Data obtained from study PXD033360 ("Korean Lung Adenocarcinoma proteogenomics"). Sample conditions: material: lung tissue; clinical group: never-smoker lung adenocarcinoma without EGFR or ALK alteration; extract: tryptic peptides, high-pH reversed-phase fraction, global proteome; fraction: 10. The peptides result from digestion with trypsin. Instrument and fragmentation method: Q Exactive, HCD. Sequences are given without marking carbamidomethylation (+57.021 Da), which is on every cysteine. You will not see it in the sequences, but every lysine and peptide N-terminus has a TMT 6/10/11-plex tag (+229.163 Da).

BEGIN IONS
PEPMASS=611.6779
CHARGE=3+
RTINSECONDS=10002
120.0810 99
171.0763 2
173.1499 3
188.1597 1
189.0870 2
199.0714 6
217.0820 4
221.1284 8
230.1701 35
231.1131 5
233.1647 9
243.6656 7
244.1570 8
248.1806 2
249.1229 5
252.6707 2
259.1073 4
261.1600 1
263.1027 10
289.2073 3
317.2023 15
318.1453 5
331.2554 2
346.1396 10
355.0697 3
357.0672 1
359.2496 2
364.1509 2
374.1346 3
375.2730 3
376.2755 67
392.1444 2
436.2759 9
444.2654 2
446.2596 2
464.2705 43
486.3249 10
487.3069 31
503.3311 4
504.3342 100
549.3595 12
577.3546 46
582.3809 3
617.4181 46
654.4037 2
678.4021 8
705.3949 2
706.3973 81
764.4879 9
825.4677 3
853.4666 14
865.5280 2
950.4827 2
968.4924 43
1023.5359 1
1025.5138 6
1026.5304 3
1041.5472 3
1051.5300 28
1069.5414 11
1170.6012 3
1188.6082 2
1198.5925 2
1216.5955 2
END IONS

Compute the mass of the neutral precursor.
From (m/z − 1.00728) × 3 we get 1832.012 Da.

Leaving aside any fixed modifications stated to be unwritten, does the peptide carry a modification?
No reportable modification.

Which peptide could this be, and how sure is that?
SFIEFDTFIQK
Probability correct: 99%
Other contenders: none close

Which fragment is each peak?
120.08  Imm-F
189.09  int. DT-CO
199.07  int. DT-H2O
217.08  int. DT
221.13  int. TF-CO
230.17  tag ion
231.11  int. TF-H2O
233.16  int. FI-CO
244.16  y2-NH3++
249.12  int. TF
252.67  y2++
261.16  int. FI
263.10  int. FD
289.21  a1
317.20  b1
346.14  int. FDT-H2O
359.25  y1-NH3
364.15  int. FDT
374.13  int. EFD-H2O
376.28  y1
392.14  int. EFD
436.28  a2
446.26  b2-H2O
464.27  b2
486.32  y2-H2O
487.31  y2-NH3
504.33  y2
549.36  a3
577.35  b3
617.42  y3
678.40  a4
706.40  b4
764.49  y4
825.47  a5
853.47  b5
865.53  y5
950.48  b6-H2O
968.49  b6
1041.55  a7
1051.53  b7-H2O
1069.54  b7
1198.59  b8-H2O

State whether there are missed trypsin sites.
None.

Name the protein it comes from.
Vesicle-trafficking protein SEC22b (SEC22B, O75396), residues 111 to 121.

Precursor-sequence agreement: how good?
Theory gives m/z 611.6781; the error is then -0.4 ppm.